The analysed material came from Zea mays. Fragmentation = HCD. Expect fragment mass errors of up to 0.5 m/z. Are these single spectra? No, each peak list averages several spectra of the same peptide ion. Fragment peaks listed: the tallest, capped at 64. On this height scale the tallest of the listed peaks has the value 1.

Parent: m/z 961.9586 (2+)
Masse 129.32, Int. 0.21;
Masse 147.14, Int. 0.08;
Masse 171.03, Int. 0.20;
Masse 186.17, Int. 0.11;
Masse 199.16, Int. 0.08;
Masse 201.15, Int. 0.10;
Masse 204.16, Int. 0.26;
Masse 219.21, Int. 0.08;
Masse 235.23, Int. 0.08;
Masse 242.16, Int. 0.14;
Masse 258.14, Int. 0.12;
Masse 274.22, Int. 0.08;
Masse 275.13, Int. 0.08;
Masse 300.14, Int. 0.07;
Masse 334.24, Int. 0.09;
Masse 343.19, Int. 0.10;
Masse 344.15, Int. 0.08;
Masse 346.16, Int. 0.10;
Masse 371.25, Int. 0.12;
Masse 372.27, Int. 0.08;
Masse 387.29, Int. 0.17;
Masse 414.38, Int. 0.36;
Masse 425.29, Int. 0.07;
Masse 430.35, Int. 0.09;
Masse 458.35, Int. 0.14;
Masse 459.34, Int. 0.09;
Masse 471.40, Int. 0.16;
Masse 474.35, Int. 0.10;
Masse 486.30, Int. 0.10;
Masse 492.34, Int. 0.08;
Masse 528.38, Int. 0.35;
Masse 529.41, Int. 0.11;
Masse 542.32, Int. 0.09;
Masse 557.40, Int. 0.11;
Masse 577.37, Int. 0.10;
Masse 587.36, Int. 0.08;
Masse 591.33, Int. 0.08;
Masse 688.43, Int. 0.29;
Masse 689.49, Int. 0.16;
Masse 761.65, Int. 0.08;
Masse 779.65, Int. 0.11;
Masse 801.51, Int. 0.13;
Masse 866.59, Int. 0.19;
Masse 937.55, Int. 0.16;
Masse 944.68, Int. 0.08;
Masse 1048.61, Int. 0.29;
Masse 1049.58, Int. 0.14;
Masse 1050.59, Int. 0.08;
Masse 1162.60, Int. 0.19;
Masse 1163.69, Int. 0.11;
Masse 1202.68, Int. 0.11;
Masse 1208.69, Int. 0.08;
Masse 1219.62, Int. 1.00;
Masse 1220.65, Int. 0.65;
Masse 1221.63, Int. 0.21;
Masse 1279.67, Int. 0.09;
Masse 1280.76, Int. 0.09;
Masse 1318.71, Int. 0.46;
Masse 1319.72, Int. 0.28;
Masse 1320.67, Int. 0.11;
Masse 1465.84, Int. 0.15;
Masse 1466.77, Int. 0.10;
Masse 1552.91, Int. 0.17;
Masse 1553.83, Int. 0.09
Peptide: LGAESFVGNSC[Carbamidomethyl]LC[Carbamidomethyl]GGPLGK [99%]
Modifications: carbamidomethylation on C11 and carbamidomethylation on C13 | Chemical formula: C81H131N23O27S2 | Share of listed intensity explained: 65% | Stretches of unproven order: L1-A3, S10-C11, P16-L17
Assigned peaks: 1219.62 [y12+]; 1220.65 [y12+ isotope]; 1318.71 [y13+]; 414.38 [y4+]; 528.38 [y6+]; 1048.61 [y10+]; 688.43 [y7+]; 1319.72 [y13+ isotope]; 204.16 [y2+]; 1162.60 [y11+]; 1552.91 [y15+]; 471.40 [y5+]; 689.49 [y7+ isotope]; 1465.84 [y14+]; 1049.58 [y10+ isotope]; 458.35 [b5+]; 242.16 [b3+]; 801.51 [y8+]; 371.25 [b4+]; 186.17 [y2-H2O+]; 1163.69 [y11+ isotope]; 529.41 [y6+ isotope]; 1466.77 [y14+ isotope]; 577.37 [a6+]; 343.19 [a4+]; 1553.83 [y15+ isotope]; 430.35 [a5+]; 587.36 [b6-H2O+]; 147.14 [y1+]; 944.68 [b10-H2O+]; 300.14 [y3-NH3+]